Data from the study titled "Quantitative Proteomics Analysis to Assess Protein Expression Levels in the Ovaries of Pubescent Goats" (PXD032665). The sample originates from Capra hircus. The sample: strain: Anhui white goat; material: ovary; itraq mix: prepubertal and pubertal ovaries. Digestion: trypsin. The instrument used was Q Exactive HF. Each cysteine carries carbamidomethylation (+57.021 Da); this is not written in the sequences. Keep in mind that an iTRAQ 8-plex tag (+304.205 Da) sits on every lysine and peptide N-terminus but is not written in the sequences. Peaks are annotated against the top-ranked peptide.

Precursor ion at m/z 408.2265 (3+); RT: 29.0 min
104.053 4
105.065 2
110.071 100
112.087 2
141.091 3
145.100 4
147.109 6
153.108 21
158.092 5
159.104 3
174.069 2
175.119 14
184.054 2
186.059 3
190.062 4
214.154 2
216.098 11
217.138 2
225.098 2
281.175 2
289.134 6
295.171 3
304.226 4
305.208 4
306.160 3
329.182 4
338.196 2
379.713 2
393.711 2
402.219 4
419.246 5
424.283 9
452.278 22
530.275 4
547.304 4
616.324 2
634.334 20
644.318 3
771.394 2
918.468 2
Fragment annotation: {"y1 +R": 175.12, "y2 +M": 306.16, "y3 +L": 419.25, "y4 +Q": 547.30, "y5 +S": 634.33, "y6 +H": 771.39, "b1 +F": 452.28, "b2^2 +H": 295.17, "y1-17": 158.09, "y2-17": 289.13, "y4-17": 530.28, "y5-18": 616.32, "b4-18^2": 393.71, "a1": 424.28, "precursor-18^3": 402.22, "int(SQ)": 216.10, "int(HS)": 225.10, "int(SQL)": 329.18, "M immonium": 104.05, "H immonium": 110.07, "R-17 immonium": 112.09}
Suggested sequence: FHSQLMR, secure
Chemical formula: C47[13C]7H87N16[15N]O13S | Matched intensity: 76% | Bond coverage: 6 of 6 | Source protein: Signal recognition particle 9 kDa protein (SRP9, A0A452DSJ6) | Protein positions: 65-71 | Taxon: Capra hircus | Neutral mass: 1221.658 Da